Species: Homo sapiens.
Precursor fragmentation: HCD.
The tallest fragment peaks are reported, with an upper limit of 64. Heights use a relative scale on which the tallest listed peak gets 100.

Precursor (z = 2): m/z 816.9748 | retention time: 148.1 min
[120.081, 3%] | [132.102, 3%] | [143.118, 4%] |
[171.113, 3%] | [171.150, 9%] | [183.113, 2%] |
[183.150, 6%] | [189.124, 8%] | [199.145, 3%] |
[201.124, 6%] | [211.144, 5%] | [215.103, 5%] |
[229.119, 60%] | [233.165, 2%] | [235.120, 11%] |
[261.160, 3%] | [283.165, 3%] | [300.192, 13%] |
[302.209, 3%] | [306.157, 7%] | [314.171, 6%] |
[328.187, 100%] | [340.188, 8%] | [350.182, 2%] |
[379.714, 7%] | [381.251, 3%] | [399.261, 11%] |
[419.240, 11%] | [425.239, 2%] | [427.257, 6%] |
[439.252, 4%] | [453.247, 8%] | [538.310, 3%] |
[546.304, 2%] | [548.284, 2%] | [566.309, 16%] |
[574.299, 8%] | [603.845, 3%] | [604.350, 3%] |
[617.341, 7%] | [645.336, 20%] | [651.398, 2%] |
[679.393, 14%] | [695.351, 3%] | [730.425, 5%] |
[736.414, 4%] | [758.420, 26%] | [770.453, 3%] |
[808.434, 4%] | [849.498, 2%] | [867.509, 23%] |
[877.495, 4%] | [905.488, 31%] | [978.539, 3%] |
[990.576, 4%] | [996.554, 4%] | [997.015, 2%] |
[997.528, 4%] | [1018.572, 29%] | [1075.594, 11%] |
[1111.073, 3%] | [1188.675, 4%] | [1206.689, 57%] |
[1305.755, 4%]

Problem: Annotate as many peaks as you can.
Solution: b3 = 328.187, b2 = 229.119, y11 = 1206.689, y8 = 867.509, int PIEPHA = 645.336, int PHALF = 566.309, int PHALFL = 679.393, a3 = 300.192, int PHAL = 419.240, int PH = 235.120, a4 = 399.261, int VV-CO = 171.150, int PIEPH = 574.299, int PIE = 340.188, y2 = 189.124, int PHA = 306.157, int PI-CO = 183.150, b4 = 427.257, a2 = 201.124, int DVV = 314.171, int DV = 215.103, int PI = 211.144, y12 = 1305.755, y11-H2O = 1188.675, y9 = 996.554, immonium F = 120.081, y11^2+i = 604.350, int VV = 199.145, y11^2 = 603.845, y3 = 302.209, int LF = 261.160, y1 = 132.102, y7 = 770.453, y9-H2O = 978.539, y2-H2O = 171.113, int LF-CO = 233.165

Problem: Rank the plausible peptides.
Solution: IDVVPIEPHALFLGI
Estimated probability: 0.99

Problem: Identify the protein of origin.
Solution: Interleukin-1 receptor antagonist protein (IL1RN, P18510), residues 71 to 85.

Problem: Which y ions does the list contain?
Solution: y1, y2, y3, y7, y8, y9, y11 and y12.

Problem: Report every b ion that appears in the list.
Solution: b2, b3 and b4.

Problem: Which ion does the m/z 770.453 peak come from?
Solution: m/z 770.453 corresponds to y7, i.e. the last 7 residues (HALFLGI), charge 1+.